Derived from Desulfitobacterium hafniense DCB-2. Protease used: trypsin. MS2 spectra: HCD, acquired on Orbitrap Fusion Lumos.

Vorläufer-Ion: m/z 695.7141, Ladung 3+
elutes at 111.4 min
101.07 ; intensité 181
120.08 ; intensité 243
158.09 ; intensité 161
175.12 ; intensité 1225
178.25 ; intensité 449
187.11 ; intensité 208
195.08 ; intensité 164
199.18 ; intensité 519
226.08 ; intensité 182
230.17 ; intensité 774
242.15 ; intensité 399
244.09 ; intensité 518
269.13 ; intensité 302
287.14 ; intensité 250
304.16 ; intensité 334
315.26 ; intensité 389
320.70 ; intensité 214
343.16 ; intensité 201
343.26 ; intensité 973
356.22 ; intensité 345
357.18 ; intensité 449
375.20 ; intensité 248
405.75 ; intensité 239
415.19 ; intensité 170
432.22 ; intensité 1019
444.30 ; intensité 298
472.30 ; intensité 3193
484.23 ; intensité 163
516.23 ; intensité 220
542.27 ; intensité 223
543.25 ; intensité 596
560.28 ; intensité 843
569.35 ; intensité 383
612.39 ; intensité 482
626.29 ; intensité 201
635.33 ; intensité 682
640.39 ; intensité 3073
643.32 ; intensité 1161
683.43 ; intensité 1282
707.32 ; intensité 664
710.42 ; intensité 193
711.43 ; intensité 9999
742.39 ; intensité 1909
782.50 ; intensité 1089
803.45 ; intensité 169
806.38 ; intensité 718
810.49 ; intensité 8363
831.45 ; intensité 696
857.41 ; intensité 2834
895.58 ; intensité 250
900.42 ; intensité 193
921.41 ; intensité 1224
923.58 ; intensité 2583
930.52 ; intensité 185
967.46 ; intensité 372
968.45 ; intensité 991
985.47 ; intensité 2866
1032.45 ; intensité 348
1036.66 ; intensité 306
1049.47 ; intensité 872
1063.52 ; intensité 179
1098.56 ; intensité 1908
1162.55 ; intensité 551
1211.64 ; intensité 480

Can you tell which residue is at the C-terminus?
It is arginine (R).

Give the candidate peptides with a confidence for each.
(+229.16)-IEPAAVIIQDVM(+15.99)QGAER
Conf.: 99%

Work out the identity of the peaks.
101.07  imm(Q)
158.09  y1-NH3
175.12  y1
230.17  intact tag
242.15  int. IQ
244.09  int. QD
287.14  y2-NH3
304.16  y2
315.26  a1
343.16  int. QDV
343.26  b1
357.18  int. IQD
375.20  y3
415.19  y4-NH3
432.22  y4
444.30  a2
472.30  b2
516.23  y9-H2O++
542.27  y5-H2O
543.25  y5-NH3
560.28  y5
569.35  b3
612.39  a4
640.39  b4
643.32  y6-CH4SO
683.43  a5
707.32  y6
711.43  b5
742.39  y7-CH4SO
782.50  a6
806.38  y7
810.49  b6
857.41  y8-CH4SO
895.58  a7
921.41  y8
923.58  b7
985.47  y9-CH4SO
1032.45  y9-NH3
1036.66  b8
1049.47  y9
1098.56  y10-CH4SO
1162.55  y10
1211.64  y11-CH4SO

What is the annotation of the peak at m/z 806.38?
The ion observed at m/z 806.38 is y7. It represents the last 7 residues (VMQGAER), charge 1+.